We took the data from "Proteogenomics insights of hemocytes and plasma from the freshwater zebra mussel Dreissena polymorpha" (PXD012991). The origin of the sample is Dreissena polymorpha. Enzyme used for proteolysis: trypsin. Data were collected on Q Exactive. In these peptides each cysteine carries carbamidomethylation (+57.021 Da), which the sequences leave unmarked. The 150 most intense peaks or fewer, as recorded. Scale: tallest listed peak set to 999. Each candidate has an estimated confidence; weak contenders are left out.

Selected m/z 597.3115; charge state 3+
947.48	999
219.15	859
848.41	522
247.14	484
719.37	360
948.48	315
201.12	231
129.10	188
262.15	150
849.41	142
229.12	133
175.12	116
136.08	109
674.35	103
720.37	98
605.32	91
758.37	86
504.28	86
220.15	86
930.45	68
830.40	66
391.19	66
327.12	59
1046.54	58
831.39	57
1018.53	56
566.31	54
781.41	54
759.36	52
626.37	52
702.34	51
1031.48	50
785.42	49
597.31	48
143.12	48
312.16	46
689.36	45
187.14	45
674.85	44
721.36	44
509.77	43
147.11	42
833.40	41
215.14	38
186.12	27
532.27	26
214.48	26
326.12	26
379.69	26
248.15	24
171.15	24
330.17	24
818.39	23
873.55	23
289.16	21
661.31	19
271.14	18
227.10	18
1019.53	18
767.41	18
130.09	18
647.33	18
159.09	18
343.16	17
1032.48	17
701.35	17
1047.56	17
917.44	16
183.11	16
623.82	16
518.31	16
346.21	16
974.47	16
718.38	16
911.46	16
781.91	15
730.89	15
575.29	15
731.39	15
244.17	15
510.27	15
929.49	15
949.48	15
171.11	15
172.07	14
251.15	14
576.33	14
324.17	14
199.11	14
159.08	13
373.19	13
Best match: DLTLTDIGKDAETKGGR
Confidence in the match: highly likely
PTMs: none
Formula: C74H128N22O29
Bond coverage: 12 of 16
Source protein: Tyrosine-protein kinase (DPMN_083913, A0A9D3Y9P6)
Position in protein: 10-26
Protein's organism: Dreissena polymorpha
Observed mass: 1788.913 Da
Peak assignments: a2 (201.12), b2 (229.12), y1 (175.12), y13^2 (674.35), y10 (1018.53), y11^2 (566.31), y15^2 (781.41), p^3 (597.31), b3-18 (312.16), y13^2+i (674.85), y10^2 (509.77), y8 (833.40), b3 (330.17), y3 (289.16), y10+i (1019.53), y7-17 (701.35), y12^2 (623.82), y5 (518.31), y7 (718.38), y15^2+i (781.91), y14^2 (730.89), y14^2+i (731.39), y10^2+i (510.27), y6^2 (324.17)